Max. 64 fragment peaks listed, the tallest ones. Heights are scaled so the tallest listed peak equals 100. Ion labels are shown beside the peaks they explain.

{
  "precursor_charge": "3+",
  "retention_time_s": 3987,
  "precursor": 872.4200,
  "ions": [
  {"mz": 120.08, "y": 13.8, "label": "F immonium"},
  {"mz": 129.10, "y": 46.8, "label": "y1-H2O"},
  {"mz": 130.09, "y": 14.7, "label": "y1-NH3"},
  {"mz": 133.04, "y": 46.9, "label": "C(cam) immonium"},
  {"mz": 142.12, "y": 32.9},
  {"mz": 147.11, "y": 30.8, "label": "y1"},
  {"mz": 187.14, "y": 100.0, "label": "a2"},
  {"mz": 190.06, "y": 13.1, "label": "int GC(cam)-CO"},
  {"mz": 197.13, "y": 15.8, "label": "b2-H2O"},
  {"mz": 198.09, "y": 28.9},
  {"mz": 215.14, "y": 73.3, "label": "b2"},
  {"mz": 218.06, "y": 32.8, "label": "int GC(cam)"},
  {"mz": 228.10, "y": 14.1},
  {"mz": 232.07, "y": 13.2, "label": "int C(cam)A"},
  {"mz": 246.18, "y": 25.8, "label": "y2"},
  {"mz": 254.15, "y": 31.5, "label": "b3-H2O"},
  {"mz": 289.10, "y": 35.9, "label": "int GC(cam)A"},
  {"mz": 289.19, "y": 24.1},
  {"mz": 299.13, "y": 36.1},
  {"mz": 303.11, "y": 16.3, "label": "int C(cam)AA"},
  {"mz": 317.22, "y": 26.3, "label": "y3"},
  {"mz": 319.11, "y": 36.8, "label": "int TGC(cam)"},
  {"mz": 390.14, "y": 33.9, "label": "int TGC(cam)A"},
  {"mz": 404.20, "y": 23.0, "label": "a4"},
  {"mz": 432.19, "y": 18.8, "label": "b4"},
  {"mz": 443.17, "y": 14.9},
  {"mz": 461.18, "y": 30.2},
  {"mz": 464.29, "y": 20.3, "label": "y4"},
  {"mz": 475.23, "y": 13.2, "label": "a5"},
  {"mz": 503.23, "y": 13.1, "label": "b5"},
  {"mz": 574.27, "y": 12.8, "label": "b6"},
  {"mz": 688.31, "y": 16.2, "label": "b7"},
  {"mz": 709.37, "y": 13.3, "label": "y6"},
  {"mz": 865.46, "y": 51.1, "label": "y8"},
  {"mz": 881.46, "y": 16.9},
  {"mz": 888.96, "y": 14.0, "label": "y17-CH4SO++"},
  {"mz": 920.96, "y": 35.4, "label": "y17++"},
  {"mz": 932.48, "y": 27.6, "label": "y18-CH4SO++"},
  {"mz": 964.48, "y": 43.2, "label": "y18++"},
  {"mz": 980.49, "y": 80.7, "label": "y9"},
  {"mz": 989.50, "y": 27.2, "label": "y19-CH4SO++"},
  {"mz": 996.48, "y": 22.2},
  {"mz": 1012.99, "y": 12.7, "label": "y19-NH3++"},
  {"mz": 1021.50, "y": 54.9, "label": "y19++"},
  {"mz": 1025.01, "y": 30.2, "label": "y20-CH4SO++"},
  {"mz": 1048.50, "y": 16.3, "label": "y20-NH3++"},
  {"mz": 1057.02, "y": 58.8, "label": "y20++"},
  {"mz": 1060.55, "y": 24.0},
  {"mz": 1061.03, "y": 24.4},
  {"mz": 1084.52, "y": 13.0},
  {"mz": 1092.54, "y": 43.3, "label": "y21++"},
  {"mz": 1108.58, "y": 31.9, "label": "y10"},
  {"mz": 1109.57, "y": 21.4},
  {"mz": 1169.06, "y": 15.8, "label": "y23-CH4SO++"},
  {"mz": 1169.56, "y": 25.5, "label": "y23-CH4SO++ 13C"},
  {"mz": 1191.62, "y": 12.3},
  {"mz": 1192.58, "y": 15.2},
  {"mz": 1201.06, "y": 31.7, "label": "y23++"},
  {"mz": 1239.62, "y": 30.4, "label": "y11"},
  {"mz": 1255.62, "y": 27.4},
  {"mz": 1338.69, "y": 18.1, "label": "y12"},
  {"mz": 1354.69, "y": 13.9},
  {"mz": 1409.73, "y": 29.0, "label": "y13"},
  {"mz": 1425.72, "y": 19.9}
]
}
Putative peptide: ITGC(cam)AANSGM(ox)NIAVMKN(deam)GVNMFAVK
Match confidence: 80%
Runners-up: ITGC(cam)AANSGMNIAVM(ox)KN(deam)GVNMFAVK, probability 15%
The fragments leave the site open.
Taxon: Dicentrarchus labrax
Measured neutral mass: 2614.238 Da

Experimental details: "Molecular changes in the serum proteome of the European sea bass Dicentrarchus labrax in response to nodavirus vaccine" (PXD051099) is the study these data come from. Source organism: Dicentrarchus labrax. Conditions of this sample: material: blood serum. For digestion, trypsin was used. The instrument used was Orbitrap Exploris 480.